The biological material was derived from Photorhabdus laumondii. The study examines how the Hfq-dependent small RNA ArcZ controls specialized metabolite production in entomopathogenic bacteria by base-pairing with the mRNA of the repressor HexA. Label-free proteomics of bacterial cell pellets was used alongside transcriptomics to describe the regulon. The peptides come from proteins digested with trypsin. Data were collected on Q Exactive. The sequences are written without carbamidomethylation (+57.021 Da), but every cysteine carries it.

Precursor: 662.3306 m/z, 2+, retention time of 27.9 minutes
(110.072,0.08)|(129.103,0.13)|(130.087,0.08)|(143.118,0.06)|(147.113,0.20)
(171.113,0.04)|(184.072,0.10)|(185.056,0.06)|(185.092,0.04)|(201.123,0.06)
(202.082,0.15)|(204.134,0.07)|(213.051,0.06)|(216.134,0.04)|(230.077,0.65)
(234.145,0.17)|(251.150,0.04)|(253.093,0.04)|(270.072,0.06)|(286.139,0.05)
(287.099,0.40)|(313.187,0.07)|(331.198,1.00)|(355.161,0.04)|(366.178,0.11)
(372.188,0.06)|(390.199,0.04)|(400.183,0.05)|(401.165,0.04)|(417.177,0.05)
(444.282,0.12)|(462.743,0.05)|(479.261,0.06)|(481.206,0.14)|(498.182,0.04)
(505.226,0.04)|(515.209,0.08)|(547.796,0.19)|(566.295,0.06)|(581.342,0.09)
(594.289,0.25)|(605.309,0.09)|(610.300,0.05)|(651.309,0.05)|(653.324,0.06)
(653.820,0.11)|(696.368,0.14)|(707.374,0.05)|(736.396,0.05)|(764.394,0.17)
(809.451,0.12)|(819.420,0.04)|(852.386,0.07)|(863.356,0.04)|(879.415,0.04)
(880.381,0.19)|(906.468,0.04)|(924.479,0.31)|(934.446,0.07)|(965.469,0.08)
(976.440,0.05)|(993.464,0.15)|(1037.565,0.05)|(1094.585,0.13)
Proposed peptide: NDGLDIDHIPSK
Reliability: near certain, 99%
Modifications: none
Monoisotopic mass: 1322.6466 Da
Share of listed intensity explained: 83%
Backbone bonds with an ion: 11 of 11
Organism: Photorhabdus laumondii
Precursor neutral mass: 1322.647 Da
Residues whose order the peaks leave open: none
Fragment assignments: 110.072 (immonium H), 129.103 (y1-H2O), 130.087 (y1-NH3), 143.118 (internal GL-CO), 147.113 (y1), 171.113 (internal GL), 185.092 (internal PS), 202.082 (a2), 213.051 (b2-NH3), 216.134 (y2-H2O), 230.077 (b2), 234.145 (y2), 251.150 (internal HI), 253.093 (internal DH), 270.072 (b3-NH3), 286.139 (internal DGL), 287.099 (b3), 313.187 (y3-H2O), 331.198 (y3), 366.178 (internal IDH), 372.188 (a4), 400.183 (b4), 401.165 (internal DGLD), 444.282 (y4), 462.743 (y8 2+), 479.261 (internal IDHI), 481.206 (internal DIDH), 498.182 (b5-NH3), 515.209 (b5), 547.796 (y10 2+), 581.342 (y5), 605.309 (y11 2+), 653.324 (p-H2O 2+), 653.820 (p-NH3 2+), 696.368 (y6), 809.451 (y7), 852.386 (a8), 863.356 (b8-NH3), 880.381 (b8), 906.468 (y8-H2O), 924.479 (y8), 965.469 (a9), 976.440 (b9-NH3), 993.464 (b9), 1037.565 (y9), 1094.585 (y10)
Likely also present: RDWYVVDADGK, 2+, precursor 662.32. Ions: 204.134 (y2), 390.199 (y4), 505.226 (y5), 819.420 (b6), 934.446 (b7)